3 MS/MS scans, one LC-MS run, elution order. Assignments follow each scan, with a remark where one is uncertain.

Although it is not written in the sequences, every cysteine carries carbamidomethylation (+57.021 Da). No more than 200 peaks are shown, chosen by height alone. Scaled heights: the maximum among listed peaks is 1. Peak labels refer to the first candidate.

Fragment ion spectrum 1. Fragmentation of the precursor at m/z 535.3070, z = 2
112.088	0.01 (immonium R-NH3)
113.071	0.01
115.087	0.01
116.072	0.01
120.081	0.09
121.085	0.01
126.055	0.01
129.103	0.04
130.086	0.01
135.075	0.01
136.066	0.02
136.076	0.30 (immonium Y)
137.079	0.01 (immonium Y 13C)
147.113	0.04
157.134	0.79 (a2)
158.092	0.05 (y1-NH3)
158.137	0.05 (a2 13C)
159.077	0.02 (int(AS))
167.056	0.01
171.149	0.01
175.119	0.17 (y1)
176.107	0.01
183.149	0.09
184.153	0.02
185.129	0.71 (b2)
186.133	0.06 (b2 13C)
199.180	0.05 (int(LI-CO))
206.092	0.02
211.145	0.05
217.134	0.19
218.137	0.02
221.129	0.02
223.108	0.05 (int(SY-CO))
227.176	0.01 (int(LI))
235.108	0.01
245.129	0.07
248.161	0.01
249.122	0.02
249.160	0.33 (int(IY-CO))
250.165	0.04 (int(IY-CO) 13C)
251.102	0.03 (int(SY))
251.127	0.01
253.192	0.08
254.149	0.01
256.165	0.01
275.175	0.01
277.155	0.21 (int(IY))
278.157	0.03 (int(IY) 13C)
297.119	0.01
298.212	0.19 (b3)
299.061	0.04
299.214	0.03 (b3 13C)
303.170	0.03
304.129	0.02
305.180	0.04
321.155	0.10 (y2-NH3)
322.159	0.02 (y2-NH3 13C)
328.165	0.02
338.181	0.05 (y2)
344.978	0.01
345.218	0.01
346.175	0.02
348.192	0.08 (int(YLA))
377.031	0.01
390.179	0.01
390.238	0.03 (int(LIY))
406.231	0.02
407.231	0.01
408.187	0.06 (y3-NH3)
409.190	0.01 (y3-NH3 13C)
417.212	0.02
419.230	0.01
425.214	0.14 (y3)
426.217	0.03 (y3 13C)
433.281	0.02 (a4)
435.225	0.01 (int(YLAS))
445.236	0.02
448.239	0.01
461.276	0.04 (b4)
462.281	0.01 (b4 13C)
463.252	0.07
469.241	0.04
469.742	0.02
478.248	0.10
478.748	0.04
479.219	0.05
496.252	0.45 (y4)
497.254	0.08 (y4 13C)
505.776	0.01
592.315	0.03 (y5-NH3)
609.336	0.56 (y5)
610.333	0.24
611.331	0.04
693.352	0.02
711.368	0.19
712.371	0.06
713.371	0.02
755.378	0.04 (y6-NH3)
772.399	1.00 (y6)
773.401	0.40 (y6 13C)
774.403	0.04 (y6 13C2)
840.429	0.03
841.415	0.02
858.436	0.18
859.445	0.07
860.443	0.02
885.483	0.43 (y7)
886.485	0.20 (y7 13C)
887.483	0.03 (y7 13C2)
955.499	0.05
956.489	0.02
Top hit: ALIYLASYR (75%); alternatively something else (25%)

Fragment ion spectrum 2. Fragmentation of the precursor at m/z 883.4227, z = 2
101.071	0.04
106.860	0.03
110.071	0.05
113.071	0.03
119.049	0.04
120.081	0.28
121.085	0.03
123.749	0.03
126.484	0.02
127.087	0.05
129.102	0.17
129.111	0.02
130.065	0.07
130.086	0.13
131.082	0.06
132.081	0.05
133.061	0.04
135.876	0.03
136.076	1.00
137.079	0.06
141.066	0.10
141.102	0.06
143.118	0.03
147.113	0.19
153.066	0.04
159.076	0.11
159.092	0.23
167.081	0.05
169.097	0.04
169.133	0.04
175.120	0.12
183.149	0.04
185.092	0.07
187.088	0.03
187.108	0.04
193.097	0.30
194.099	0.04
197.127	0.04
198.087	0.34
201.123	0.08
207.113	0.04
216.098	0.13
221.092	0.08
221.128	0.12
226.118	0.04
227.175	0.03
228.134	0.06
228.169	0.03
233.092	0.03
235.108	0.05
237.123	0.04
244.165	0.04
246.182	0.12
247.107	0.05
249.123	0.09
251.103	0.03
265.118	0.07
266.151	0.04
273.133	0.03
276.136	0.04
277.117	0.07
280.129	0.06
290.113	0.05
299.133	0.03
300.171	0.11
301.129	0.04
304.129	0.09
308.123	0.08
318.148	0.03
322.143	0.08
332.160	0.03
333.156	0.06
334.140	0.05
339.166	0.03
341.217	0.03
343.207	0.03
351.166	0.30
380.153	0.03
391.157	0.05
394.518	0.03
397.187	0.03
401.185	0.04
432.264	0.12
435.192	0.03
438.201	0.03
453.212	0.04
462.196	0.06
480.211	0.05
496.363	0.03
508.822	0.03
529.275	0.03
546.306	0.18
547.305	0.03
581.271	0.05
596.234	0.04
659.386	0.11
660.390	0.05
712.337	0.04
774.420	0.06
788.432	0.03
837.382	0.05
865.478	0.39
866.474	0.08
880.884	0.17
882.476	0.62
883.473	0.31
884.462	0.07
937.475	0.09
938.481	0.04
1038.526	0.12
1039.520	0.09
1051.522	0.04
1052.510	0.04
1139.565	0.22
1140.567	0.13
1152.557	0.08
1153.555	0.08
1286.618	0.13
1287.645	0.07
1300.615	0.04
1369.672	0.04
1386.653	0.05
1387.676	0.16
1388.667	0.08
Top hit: no peptide assigned

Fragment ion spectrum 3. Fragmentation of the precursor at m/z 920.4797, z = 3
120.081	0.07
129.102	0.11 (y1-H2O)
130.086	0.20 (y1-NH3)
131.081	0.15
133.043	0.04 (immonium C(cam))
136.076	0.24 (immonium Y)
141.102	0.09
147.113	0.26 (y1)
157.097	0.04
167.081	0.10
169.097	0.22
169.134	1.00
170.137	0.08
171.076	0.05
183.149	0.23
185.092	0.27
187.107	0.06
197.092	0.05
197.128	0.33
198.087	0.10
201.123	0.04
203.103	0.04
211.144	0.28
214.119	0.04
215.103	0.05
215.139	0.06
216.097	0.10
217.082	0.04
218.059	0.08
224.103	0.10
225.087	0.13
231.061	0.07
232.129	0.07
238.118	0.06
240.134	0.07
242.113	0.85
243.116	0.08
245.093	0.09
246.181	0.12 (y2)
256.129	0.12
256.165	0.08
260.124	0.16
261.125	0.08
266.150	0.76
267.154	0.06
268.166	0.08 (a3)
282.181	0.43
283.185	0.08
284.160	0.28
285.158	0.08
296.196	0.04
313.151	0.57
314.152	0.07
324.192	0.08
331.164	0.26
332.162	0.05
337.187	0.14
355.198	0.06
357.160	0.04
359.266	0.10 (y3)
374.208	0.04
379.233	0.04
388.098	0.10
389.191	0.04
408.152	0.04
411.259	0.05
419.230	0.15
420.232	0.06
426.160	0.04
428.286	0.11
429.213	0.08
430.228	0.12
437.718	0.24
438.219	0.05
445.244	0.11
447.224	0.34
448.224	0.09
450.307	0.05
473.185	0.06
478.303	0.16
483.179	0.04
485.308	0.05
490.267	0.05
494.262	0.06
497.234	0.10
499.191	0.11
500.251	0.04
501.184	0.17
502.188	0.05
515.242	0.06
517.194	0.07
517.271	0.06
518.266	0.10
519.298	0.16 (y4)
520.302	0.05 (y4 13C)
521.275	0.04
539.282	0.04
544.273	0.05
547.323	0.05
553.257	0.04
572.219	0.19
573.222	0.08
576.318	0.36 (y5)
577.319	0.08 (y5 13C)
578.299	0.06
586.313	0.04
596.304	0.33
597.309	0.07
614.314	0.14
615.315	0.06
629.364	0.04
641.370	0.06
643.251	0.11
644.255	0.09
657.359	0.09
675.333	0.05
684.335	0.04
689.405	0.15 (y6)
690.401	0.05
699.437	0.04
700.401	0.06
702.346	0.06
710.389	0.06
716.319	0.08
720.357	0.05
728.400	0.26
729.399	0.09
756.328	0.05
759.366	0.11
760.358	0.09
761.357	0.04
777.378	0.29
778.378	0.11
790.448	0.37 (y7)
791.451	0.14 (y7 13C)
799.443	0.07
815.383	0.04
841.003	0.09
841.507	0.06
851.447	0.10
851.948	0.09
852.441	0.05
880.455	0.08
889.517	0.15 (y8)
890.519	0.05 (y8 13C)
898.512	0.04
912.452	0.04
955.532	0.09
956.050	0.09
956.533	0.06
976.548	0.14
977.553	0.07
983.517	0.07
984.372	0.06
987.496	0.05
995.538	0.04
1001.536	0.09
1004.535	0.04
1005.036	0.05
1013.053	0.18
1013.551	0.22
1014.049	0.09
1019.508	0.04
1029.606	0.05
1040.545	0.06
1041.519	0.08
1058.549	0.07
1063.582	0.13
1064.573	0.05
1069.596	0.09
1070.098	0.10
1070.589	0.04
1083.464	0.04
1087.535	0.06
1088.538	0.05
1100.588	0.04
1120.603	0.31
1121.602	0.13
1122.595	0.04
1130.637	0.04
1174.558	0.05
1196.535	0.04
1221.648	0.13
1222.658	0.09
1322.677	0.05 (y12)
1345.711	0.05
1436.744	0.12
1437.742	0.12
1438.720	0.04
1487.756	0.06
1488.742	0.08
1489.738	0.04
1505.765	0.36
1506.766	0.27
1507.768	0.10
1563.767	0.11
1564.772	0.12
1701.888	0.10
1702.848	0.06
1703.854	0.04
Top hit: TPPSVYPLAPGSAAQTNSMVTLGCLVK (90%)

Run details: For digestion, trypsin was used. Run on Q Exactive HF, fragmented with HCD.